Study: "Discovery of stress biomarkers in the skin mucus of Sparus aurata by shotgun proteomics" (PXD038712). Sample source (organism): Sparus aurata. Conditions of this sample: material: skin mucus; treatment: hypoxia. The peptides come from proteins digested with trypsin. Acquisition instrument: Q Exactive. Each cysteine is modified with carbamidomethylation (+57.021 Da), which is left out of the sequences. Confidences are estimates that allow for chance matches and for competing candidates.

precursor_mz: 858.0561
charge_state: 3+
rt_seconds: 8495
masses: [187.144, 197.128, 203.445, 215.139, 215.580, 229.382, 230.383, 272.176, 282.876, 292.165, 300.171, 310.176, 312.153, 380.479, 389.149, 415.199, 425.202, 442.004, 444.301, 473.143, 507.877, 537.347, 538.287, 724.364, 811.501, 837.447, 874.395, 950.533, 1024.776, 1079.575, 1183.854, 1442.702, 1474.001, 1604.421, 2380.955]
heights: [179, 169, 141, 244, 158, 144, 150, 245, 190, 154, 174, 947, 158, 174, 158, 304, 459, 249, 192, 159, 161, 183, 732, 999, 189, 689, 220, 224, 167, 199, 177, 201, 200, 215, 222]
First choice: ITLDDANMENCSEELLWLDYK
Conf.: 90%
Modifications: only the fixed ones; Chemical formula: C111H170N26O40S2; Calculated mass: 2571.1509 Da; Precursor error: -1.7 ppm; Matched intensity: 62%; Cleavages seen: 9 of 20; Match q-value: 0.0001; Observed mass: 2571.146 Da
Ion assignments:
310.176 → y2
425.202 → y3
538.287 → y4
724.364 → y5
837.447 → y6
950.533 → y7
1079.575 → y8
215.139 → b2
874.395 → b8
292.165 → y2-H2O
197.128 → b2-H2O
187.144 → a2
272.176 → internal LW-CO
300.171 → internal LW
415.199 → internal WLD